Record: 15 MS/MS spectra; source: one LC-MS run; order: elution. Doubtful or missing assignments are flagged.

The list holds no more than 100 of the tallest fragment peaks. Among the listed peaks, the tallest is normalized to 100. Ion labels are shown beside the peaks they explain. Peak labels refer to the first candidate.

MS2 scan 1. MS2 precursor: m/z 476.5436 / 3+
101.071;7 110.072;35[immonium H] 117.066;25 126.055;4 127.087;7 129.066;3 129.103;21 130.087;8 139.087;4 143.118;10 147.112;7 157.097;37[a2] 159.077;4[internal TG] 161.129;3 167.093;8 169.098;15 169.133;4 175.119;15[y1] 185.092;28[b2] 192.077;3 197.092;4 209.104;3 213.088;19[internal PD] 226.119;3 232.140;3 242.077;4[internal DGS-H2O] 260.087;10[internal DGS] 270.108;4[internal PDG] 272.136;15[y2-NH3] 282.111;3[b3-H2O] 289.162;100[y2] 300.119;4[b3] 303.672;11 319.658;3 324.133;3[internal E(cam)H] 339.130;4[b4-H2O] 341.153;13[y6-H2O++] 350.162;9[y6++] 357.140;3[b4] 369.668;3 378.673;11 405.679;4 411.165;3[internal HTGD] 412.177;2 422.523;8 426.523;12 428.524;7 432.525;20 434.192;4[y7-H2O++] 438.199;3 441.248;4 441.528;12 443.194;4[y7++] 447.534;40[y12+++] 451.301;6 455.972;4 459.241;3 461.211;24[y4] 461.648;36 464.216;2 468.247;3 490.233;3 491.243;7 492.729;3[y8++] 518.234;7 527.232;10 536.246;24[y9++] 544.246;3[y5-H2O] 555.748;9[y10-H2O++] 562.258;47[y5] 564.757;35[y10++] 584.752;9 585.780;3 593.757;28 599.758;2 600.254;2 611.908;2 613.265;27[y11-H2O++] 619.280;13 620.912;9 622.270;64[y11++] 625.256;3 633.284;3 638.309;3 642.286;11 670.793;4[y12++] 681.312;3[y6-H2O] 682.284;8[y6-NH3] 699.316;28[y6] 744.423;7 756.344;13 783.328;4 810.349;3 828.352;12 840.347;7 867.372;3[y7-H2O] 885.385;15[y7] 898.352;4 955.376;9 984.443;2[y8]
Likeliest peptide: SPDGSVE(cam)HTGDNR
Match probability: 55%
Also possible: SPDGSVEH(cam)TGDNR, probability 15%; SPDGSVEHTGD(cam)NR, probability 5%
Positional isomers that this scan does not fully resolve.

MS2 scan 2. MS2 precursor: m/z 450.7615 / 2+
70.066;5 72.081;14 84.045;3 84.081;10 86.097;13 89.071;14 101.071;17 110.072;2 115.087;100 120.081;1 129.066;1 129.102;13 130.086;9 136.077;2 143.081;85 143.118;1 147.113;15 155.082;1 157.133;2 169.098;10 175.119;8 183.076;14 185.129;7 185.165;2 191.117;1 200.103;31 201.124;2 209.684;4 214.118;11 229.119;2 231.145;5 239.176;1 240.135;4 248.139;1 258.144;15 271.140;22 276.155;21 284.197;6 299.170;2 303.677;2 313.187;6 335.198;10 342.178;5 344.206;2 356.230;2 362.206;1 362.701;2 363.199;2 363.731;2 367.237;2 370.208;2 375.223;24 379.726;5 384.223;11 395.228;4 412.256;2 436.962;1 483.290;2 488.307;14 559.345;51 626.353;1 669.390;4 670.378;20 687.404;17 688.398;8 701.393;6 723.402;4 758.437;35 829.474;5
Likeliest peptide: none found

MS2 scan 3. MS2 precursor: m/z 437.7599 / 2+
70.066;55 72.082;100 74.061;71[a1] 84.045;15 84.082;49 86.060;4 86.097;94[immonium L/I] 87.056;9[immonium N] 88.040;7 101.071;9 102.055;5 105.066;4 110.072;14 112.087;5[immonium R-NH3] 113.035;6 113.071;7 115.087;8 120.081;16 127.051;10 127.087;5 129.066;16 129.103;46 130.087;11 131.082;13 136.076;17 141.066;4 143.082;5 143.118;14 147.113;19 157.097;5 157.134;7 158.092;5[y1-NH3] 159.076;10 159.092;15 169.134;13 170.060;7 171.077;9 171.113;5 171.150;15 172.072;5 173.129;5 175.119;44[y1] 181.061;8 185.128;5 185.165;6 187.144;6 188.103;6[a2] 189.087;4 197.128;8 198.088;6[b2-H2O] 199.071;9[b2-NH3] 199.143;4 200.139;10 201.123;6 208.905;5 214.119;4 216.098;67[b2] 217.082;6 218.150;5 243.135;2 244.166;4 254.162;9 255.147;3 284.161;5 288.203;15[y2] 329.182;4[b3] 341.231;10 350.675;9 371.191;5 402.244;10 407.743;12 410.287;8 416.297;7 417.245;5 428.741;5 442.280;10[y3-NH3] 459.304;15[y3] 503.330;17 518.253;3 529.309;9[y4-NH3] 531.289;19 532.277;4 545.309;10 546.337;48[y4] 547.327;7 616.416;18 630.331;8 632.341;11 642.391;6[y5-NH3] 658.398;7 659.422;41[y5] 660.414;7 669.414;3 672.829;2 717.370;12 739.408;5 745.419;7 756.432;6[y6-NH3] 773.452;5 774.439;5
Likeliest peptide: TNLSK(carb)LR
Match probability: 90%

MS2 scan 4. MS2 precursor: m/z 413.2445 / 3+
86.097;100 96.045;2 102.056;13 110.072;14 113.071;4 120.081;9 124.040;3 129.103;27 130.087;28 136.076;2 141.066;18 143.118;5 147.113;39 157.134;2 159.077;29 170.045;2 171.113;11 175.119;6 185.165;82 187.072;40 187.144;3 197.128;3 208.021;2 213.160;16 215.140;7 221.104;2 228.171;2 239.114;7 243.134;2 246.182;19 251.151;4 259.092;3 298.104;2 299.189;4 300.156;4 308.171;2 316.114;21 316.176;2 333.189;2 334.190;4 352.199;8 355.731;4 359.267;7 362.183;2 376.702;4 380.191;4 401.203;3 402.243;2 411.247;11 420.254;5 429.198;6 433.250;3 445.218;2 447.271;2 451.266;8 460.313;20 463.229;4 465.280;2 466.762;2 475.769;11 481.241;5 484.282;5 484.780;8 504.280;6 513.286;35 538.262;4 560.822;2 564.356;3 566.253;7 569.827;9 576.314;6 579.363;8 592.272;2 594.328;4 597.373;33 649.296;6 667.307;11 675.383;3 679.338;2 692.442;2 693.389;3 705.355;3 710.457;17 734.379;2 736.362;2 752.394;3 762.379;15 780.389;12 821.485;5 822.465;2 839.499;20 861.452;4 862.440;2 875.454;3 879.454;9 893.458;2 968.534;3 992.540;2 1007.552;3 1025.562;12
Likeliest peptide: unknown

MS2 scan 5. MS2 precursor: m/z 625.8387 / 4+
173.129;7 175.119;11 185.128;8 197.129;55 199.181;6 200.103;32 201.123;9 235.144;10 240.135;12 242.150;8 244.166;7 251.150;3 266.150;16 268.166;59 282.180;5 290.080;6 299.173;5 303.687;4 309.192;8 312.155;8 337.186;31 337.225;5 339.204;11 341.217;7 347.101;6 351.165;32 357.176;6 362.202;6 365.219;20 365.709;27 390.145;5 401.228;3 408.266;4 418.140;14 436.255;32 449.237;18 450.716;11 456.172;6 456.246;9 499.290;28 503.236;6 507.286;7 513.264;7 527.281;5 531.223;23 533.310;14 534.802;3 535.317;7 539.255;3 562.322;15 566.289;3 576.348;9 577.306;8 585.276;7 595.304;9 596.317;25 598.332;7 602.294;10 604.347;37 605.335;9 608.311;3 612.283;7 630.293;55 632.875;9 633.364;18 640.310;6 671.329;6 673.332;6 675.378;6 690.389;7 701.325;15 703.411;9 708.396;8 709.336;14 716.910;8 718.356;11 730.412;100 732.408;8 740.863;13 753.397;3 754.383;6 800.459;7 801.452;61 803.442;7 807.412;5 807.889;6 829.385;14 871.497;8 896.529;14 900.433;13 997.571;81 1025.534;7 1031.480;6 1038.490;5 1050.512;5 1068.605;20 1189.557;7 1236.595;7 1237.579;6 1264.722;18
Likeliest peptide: no confident match

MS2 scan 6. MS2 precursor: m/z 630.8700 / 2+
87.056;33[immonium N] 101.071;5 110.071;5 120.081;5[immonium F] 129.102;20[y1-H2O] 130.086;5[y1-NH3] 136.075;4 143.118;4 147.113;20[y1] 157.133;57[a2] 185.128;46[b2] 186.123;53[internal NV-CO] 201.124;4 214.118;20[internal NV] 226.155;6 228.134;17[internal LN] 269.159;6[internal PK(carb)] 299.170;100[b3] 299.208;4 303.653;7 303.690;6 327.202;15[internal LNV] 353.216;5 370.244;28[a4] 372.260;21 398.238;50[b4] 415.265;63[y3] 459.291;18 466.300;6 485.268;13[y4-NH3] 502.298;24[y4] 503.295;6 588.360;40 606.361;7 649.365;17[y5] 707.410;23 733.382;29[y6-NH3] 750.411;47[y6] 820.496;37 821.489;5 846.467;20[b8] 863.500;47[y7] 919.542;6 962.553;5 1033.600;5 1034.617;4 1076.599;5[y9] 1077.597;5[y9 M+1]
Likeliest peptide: ALNVLTFSPK(carb)K
Match probability: 90%

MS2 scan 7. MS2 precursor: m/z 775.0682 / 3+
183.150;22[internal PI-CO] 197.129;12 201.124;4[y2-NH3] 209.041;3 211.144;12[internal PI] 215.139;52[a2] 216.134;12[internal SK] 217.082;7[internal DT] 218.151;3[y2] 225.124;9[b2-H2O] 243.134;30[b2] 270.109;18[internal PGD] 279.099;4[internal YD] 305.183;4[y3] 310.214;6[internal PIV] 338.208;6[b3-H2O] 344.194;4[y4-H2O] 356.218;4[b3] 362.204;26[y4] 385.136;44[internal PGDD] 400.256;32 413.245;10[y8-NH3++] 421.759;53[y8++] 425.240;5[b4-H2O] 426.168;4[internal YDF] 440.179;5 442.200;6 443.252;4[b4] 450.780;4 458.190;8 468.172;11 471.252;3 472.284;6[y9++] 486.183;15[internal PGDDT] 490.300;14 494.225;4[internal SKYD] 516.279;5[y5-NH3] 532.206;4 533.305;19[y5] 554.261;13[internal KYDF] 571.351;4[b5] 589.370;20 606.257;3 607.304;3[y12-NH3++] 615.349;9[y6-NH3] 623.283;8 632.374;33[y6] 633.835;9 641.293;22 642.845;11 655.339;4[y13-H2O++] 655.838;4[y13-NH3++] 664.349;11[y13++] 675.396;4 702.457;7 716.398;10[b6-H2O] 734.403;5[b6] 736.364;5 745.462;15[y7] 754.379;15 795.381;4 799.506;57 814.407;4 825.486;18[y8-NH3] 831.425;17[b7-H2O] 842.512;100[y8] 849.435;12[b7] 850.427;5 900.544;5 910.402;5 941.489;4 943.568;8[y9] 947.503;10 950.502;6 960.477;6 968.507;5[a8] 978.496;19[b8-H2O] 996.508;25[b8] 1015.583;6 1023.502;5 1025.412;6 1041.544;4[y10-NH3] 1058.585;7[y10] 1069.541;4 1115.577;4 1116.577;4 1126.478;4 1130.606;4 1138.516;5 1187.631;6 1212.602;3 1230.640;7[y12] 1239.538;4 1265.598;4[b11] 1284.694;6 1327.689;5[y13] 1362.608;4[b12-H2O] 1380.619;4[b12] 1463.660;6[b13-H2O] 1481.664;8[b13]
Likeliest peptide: ELLSKYDFPGDDTPIVK(carb)GSAK
Match probability: 90%

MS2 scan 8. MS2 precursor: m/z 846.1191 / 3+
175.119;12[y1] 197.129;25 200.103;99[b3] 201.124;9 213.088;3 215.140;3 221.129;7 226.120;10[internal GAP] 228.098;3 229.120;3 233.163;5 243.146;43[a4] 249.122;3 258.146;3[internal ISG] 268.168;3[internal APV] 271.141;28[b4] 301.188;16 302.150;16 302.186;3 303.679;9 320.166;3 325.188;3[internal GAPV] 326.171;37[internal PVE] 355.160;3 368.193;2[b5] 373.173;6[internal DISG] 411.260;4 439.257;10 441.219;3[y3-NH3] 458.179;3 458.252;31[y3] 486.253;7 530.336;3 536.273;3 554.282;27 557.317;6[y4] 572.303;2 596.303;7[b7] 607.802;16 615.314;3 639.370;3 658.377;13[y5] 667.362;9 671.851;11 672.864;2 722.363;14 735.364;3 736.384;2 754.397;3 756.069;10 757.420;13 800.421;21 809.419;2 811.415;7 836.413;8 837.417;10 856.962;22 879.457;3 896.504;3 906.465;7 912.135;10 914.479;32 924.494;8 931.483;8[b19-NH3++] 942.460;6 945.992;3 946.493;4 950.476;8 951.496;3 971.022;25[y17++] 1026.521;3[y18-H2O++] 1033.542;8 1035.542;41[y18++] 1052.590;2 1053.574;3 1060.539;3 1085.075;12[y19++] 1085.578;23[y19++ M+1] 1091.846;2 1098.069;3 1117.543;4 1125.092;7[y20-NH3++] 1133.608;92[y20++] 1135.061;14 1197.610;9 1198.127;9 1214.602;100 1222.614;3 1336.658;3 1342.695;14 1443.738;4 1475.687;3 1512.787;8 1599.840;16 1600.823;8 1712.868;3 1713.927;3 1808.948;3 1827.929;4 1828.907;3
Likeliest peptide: AAGAPVEVDISGLKPGEM(cam)VTVPWR
Match probability: 20%
Also possible: AAGAPVEVDISGLKPGE(cam)MVTVPWR, probability 10%; AAGAPVEVD(cam)ISGLKPGEMVTVPWR, probability 5%
Positional isomers that this scan does not fully resolve.

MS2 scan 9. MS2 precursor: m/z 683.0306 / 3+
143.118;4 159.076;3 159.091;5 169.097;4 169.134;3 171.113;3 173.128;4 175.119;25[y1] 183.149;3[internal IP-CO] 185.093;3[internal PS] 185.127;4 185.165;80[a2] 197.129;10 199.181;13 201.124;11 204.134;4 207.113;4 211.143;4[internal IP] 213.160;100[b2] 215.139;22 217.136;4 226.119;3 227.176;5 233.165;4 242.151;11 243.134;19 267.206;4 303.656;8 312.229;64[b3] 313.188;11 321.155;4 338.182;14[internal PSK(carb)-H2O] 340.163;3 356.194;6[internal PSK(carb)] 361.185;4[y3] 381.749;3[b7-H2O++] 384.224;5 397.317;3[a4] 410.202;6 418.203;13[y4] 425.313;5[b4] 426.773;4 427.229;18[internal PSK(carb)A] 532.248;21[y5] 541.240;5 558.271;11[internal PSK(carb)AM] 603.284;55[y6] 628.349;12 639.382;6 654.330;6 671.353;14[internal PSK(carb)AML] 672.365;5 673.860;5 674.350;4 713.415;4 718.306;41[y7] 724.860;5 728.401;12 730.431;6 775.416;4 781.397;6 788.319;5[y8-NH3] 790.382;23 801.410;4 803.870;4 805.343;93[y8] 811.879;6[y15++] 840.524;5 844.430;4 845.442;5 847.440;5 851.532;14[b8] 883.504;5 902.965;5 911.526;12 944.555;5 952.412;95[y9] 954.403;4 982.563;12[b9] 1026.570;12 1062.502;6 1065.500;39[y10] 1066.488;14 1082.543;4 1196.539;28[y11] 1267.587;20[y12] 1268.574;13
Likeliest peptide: LVVIPSK(carb)AMLFSDANGGER
Match probability: 90%

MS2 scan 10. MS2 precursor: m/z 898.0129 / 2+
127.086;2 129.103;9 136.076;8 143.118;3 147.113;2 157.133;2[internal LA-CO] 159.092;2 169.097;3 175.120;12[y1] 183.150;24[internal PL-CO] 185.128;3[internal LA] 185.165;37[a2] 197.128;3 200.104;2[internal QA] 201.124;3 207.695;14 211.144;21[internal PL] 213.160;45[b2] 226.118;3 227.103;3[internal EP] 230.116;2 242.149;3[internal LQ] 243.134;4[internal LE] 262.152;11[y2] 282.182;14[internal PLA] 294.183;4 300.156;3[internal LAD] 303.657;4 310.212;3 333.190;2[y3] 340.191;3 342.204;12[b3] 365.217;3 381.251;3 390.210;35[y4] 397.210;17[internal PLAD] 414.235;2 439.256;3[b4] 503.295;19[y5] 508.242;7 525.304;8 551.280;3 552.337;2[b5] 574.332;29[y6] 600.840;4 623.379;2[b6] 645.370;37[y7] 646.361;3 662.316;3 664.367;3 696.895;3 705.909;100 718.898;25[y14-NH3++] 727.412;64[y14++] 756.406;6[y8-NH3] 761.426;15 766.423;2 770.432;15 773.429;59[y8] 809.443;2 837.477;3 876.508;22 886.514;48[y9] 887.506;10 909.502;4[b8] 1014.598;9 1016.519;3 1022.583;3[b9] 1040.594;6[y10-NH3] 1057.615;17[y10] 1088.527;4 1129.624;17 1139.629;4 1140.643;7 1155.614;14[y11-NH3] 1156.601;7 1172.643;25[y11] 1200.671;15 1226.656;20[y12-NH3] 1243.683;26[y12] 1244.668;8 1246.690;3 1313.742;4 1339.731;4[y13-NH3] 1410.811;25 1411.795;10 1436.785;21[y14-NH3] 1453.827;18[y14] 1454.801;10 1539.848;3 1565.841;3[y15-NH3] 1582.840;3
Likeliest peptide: VLEPLADK(carb)LQAALGASR
Match probability: 90%

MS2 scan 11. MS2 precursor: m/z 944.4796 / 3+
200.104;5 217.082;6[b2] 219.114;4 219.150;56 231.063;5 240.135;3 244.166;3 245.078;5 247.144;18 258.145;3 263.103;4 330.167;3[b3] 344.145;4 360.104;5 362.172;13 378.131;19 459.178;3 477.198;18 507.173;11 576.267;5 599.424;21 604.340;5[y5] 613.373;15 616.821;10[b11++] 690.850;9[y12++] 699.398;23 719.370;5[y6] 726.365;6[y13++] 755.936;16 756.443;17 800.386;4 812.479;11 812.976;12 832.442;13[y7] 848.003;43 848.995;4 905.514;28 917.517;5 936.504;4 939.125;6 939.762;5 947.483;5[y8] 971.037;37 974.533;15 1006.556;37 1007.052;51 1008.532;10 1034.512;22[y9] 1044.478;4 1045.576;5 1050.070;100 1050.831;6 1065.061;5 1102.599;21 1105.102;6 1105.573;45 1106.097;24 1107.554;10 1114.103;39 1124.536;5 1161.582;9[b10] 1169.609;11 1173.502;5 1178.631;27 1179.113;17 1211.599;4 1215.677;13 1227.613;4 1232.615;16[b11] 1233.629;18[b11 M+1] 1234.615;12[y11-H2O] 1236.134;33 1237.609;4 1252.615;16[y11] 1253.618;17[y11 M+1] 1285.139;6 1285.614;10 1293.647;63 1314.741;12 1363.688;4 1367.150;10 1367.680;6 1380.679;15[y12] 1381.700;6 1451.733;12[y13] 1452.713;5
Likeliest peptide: TDLAQYRELAAFAQFASDLDEATRK selected as M+1
Match probability: 90%

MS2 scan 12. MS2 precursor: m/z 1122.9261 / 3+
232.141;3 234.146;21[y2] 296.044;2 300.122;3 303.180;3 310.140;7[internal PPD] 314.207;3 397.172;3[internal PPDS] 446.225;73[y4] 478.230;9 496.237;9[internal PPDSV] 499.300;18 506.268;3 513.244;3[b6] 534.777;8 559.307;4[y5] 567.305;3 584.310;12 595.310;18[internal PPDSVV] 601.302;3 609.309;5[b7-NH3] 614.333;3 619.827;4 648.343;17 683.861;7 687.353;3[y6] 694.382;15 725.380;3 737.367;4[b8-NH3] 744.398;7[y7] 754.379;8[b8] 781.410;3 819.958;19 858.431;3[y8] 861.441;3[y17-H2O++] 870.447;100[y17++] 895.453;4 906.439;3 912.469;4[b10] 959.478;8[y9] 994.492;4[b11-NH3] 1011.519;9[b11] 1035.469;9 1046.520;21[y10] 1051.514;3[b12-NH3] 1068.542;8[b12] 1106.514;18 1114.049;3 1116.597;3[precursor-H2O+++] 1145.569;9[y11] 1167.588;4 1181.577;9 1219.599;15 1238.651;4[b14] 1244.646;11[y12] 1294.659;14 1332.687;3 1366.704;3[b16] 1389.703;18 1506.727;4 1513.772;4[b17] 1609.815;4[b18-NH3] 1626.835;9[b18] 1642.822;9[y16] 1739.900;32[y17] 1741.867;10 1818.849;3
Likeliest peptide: NNGGGLLQSAVGVAGAFLPPDSVVVSTNGQIPDSK selected as M+1
Match probability: 99%

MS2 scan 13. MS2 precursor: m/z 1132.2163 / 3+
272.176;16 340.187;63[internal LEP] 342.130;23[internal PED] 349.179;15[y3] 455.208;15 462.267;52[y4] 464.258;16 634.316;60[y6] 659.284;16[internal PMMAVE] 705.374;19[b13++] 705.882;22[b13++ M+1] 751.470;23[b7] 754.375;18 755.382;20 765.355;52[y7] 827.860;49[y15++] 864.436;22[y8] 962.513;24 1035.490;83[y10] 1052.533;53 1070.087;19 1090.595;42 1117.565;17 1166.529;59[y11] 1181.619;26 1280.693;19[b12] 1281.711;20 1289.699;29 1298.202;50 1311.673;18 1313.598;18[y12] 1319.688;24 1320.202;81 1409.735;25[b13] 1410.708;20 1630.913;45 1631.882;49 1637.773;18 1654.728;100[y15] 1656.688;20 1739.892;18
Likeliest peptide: AKPVLLEPMMAVEVETPEDFMGNVMGDLSSR selected as M+2
Match probability: 90%

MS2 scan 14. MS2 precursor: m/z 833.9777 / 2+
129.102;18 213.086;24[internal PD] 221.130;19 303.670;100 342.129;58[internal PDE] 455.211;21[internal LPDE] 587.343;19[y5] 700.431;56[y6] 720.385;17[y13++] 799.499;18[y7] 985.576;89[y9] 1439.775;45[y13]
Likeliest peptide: LLPDEIDAVLAVIER selected as M+1
Match probability: 90%

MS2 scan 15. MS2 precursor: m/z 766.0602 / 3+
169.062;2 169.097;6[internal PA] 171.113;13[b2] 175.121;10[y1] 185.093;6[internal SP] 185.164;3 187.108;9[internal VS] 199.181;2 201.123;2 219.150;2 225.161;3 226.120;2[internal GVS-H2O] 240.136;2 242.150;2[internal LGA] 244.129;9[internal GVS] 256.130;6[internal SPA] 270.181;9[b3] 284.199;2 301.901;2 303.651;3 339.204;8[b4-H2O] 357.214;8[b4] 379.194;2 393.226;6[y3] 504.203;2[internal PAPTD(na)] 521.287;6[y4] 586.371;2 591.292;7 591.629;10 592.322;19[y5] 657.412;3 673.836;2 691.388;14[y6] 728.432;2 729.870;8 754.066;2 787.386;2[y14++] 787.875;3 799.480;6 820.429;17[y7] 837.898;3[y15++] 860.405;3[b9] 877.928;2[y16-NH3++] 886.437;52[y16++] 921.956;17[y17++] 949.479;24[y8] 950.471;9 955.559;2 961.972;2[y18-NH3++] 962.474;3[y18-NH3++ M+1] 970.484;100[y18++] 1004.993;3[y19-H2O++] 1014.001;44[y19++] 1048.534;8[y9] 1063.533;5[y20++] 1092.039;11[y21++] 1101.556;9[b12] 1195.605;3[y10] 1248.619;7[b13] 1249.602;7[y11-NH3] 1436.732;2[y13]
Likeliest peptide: LGVSPAPTDLGAFVEEVAQFAR and a sodium ion in place of a proton (+21.982 Da), position not fixed by the fragments
Match probability: 90%

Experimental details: The sample analysed here came from Burkholderia sp. H5.7(2011). Protein digestion was performed with trypsin. These spectra were measured on Q Exactive.